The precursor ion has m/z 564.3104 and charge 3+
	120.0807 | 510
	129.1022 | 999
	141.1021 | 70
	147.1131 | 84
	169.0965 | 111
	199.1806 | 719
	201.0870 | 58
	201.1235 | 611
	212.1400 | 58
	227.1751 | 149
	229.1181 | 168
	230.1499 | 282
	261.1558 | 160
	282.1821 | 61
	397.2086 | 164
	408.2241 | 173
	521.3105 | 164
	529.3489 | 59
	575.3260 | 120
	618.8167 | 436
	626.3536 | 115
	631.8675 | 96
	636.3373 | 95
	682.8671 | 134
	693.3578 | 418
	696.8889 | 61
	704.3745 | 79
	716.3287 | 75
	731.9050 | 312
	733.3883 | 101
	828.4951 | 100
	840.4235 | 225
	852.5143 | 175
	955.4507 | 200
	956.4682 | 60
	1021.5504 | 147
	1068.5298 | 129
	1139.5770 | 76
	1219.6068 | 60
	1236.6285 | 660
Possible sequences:
* DLAEIKGFINEWKK (0.90)
Modifications: none; Error: +0.2 ppm; Explained intensity: 37%; Protein match: Chromosome segregation protein (Celly_2408, F0RHF9); Location: 534-547; Protein's organism: Cellulophaga lytica; Precursor neutral mass: 1689.909 Da
Fragment annotation:
	120.0807 | 510 (Imm-F)
	129.1022 | 999 (y1-H2O)
	141.1021 | 70 (unassigned)
	147.1131 | 84 (y1)
	169.0965 | 111 (unassigned)
	199.1806 | 719 (unassigned)
	201.0870 | 58 (unassigned)
	201.1235 | 611 (a2)
	212.1400 | 58 (unassigned)
	227.1751 | 149 (unassigned)
	229.1181 | 168 (b2)
	230.1499 | 282 (unassigned)
	261.1558 | 160 (unassigned)
	282.1821 | 61 (unassigned)
	397.2086 | 164 (unassigned)
	408.2241 | 173 (unassigned)
	521.3105 | 164 (unassigned)
	529.3489 | 59 (unassigned)
	575.3260 | 120 (y9²⁺)
	618.8167 | 436 (unassigned)
	626.3536 | 115 (unassigned)
	631.8675 | 96 (y10²⁺)
	636.3373 | 95 (unassigned)
	682.8671 | 134 (unassigned)
	693.3578 | 418 (unassigned)
	696.8889 | 61 (unassigned)
	704.3745 | 79 (y5)
	716.3287 | 75 (unassigned)
	731.9050 | 312 (y12²⁺)
	733.3883 | 101 (unassigned)
	828.4951 | 100 (unassigned)
	840.4235 | 225 (unassigned)
	852.5143 | 175 (unassigned)
	955.4507 | 200 (unassigned)
	956.4682 | 60 (unassigned)
	1021.5504 | 147 (y8)
	1068.5298 | 129 (unassigned)
	1139.5770 | 76 (unassigned)
	1219.6068 | 60 (unassigned)
	1236.6285 | 660 (unassigned)

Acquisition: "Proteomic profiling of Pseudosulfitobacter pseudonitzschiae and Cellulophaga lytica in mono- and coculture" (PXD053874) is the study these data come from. Species listed for the study: Cellulophaga lytica and Pseudosulfitobacter pseudonitzschiae. Conditions of this sample: material: cells from agar colonies; medium: RMAR agar (1.2% agar). The digestion used trypsin. The measurements used Orbitrap Exploris 480 as the mass spectrometer and HCD for fragmentation.